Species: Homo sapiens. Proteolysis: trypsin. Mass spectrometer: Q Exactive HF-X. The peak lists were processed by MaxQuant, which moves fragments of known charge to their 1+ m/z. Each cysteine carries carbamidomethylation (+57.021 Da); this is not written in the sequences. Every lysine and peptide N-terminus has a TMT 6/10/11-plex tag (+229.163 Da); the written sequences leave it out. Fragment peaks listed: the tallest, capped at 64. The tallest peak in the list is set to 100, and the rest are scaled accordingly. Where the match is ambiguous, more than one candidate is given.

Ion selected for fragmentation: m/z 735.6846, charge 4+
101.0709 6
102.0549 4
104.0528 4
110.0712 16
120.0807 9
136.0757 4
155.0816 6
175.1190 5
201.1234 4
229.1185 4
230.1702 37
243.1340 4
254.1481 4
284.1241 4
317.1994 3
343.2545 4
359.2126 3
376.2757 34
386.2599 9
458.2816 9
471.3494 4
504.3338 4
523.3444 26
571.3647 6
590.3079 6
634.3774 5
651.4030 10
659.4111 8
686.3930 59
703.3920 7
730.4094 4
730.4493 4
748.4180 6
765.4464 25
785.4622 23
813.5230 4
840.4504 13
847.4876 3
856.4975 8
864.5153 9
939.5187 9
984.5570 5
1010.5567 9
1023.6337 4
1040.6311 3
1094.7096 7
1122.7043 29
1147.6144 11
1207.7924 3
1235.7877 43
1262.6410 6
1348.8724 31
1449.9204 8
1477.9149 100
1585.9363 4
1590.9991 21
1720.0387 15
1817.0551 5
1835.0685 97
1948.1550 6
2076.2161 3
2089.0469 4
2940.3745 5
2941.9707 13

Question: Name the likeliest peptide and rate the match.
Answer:
  LHEKGVLLEIEDLQVNQFK - secure

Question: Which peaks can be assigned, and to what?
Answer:
376.2757 y1
523.3444 y2
651.4030 y3
765.4464 y4
864.5153 y5
343.2545 b1
1023.6337 b5
1122.7043 b6
1235.7877 b7
1348.8724 b8
1477.9149 b9
1590.9991 b10
1720.0387 b11
1835.0685 b12
1948.1550 b13
2076.2161 b14
634.3774 y3-NH3
748.4180 y4-NH3
847.4876 y5-NH3
730.4493 b9-H2O++
1817.0551 b12-H2O
1094.7096 a6
1207.7924 a7
1449.9204 a9
201.1234 internal DL-CO
229.1185 internal DL
243.1340 internal LE
101.0709 immonium Q
102.0549 immonium E
110.0712 immonium H
120.0807 immonium F
230.1702 tag ion

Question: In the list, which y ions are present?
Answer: y1, y2, y3, y4 and y5.